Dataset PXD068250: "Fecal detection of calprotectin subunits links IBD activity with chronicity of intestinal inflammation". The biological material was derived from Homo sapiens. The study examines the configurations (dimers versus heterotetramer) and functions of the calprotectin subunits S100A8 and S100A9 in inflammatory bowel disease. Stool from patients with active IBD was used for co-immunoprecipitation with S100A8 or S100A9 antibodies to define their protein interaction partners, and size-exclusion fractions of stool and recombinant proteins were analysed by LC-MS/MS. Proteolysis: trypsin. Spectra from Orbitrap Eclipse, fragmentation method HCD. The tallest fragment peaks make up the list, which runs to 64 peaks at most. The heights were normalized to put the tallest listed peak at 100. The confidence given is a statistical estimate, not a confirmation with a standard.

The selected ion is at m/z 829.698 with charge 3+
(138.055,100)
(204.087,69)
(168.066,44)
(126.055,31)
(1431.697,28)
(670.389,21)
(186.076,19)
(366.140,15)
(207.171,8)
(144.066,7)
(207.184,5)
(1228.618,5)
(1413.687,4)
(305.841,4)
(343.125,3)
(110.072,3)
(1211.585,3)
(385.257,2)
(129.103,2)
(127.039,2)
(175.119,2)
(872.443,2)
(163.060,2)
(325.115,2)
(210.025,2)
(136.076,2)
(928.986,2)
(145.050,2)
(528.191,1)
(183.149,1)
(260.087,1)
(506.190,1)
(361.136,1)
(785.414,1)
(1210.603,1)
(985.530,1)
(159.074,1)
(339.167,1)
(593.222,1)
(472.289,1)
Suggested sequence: EN(HexNAc3Hex4)ISDPTSPLR picked at isotope +1
Chance of being right: 0.90
Modifications: an N-glycan of composition HexNAc3Hex4 on N2
Monoisotopic mass: 2485.0589 Da
Source protein: Immunoglobulin J chain (JCHAIN, P01591)
Species: Homo sapiens
Observed mass: 2486.072 Da (M+1 peak)
Order not shown by the fragments: E1-N2, P6-T7, P9-L10
Annotation: 138.055 HexNAc fragment oxonium, 144.066 HexNAc fragment oxonium, 168.066 HexNAc-2H2O oxonium, 175.119 y1, 186.076 HexNAc-H2O oxonium, 204.087 HexNAc oxonium, 339.167 b3-H2O, 366.140 HexHexNAc oxonium, 385.257 y3, 472.289 y4, 528.191 Hex2HexNAc oxonium, 670.389 y6, 785.414 y7, 872.443 y8, 985.530 y9, 1228.618 Y0, 1431.697 Y1